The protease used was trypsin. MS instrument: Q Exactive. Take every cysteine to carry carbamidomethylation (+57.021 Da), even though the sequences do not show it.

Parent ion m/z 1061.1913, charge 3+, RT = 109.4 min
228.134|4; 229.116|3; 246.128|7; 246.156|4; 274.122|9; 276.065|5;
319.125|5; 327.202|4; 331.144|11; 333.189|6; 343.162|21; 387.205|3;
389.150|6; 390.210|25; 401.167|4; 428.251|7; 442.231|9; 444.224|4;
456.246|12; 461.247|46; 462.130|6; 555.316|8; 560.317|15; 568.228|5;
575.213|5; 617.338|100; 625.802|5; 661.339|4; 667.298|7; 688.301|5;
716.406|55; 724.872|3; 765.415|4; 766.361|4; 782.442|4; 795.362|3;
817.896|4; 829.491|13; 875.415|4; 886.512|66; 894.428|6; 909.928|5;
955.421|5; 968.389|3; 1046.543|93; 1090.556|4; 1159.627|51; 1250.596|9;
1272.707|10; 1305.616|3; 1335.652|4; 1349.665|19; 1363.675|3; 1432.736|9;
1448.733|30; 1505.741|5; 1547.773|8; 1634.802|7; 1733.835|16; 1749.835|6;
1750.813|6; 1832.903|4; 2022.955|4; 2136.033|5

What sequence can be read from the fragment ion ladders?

The precursor appears at m/z 1061.1913 with charge 3+; its neutral mass is 3180.552 Da.

Here is the y series, read from the C-terminus and starting from water plus a proton (19.018):
y2 246.156: +227.138 = a gap that may be A + R, or L/I + N, or Q + V (this step gives no order)
y3 333.189: +87.033 = S
y4 390.210: +57.021 = G
y5 461.247: +71.037 = A
y6 560.317: +99.070 = V
y7 617.338: +57.021 = G
y8 716.406: +99.068 = V
y9 829.491: +113.085 = L/I
y10 886.512: +57.021 = G
y11 1046.543: +160.031 = C(+57.02)
y12 1159.627: +113.084 = L/I
y13 1272.707: +113.080 = L/I
y14 1432.736: +160.029 = C(+57.02)
y15 1547.773: +115.037 = D
y 1733.835: +186.062 = a gap that may be W, or A + D, or E + G (this step gives no order)
y 1832.903: +99.068 = V
From the end of the y ladder to the whole peptide (MH+): 1348.66 = a gap, not read here

With a proton (1.007) as the starting point, the b ladder from the N-terminus reads:
b2 229.116: +228.109 = a gap that may be D + L/I, or E + V, or M + P (this step gives no order)
b3 343.162: +114.046 = N
b4 456.246: +113.084 = L/I
b5 555.316: +99.070 = V
b7 782.442: +227.126 = a gap that may be A + R, or L/I + N, or Q + V (this step gives no order)
b 1090.556: +308.114 = a gap, not read here
b 1250.596: +160.040 = C(+57.02)
b 1349.665: +99.069 = V
b 1448.733: +99.068 = V
b 1634.802: +186.069 = a gap that may be W, or A + D, or E + G (this step gives no order)
b 1749.835: +115.033 = D
b 2022.955: +273.120 = a gap that may be C(+57.02) + L/I, or S + W (this step gives no order)
b 2136.033: +113.078 = L/I

Combined: [228.109 Da]NLV[227.126 Da][308.114 Da]CVV[186.069 Da]DCLLCGLVGVAGS[227.138 Da]. These steps give only the mass of each gap. Any L could be I.

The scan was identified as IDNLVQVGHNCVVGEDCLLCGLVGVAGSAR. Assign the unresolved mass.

228.109 Da is ID, whose residues add up to 228.111.
227.126 Da is QV, whose residues add up to 227.127.
308.114 Da is GHN, whose residues add up to 308.123.
186.069 Da is GE, whose residues add up to 186.064.
227.138 Da is AR, whose residues add up to 227.138.
The peptide's calculated mass is 3180.548 Da.

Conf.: 0.99
Peak assignments:
228.134: internal-NL
229.116: b2+
246.128: internal-CL-CO
246.156: y2+
274.122: internal-CL
276.065: internal-DC
327.202: internal-NLV
331.144: internal-LCG
333.189: y3+
343.162: b3+
387.205: internal-CLL
389.150: internal-DCL
390.210: y4+
401.167: internal-VGED
428.251: a4+
442.231: internal-DNLV
444.224: y5-NH3+
456.246: b4+
461.247: y5+
462.130: internal-GEDC
555.316: b5+
560.317: y6+
617.338: y7+
625.802: b11++
716.406: y8+
724.872: b13++
765.415: b7-NH3+
782.442: b7+
817.896: b15++
829.491: y9+
875.415: b16++
886.512: y10+
1046.543: y11+
1090.556: b10+
1159.627: y12+
1250.596: b11+
1272.707: y13+
1305.616: y25-NH3++
1349.665: b12+
1363.675: y26++
1432.736: y14+
1448.733: b13+
1547.773: y15+
1634.802: b15+
1733.835: y17+
1749.835: b16+
1832.903: y18+
2022.955: b18+
2136.033: b19+